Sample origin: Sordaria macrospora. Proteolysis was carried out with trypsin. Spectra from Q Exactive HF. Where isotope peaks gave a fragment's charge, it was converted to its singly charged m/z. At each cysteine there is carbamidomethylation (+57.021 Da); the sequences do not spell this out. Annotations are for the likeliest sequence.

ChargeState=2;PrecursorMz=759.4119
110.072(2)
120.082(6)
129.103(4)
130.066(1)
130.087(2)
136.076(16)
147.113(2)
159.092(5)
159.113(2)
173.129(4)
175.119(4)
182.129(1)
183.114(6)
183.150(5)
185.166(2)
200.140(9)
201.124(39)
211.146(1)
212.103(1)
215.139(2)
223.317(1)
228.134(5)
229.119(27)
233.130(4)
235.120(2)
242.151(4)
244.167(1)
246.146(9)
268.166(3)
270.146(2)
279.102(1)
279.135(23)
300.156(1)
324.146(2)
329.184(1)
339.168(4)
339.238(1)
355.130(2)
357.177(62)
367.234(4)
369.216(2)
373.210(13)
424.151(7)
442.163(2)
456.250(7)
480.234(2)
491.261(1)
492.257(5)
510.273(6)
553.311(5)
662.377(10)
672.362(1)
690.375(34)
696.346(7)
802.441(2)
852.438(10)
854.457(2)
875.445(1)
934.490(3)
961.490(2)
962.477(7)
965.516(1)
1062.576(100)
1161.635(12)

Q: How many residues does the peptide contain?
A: 13 amino acid residues.

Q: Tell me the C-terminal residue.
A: K = lysine.

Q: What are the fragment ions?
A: 147.11 is y(1), 373.21 is y(3), 510.27 is y(4), 696.35 is y(5), 852.44 is y(7), 965.52 is y(8), 1062.58 is y(9), 1161.64 is y(10), 229.12 is b(2), 357.18 is b(3), 456.25 is b(4), 129.10 is y(1)-H2O, 130.09 is y(1)-NH3, 492.26 is y(4)-H2O, 339.17 is b(3)-H2O, 201.12 is a(2), 329.18 is a(3), 183.15 is internal PI-CO, 200.14 is internal QV-CO, 211.15 is internal PI, 228.13 is internal QV, 235.12 is internal HP, 242.15 is internal IQ, 268.17 is internal PIG, 324.15 is internal WH, 367.23 is internal VPIG, 480.23 is internal GVWH, 553.31 is internal PIGVW, 690.38 is internal PIGVWH, 110.07 is immonium H, 159.09 is immonium W

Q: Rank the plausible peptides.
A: DIQVPIGVWHPEK
Conf.: 99%
Lower-ranked matches: none found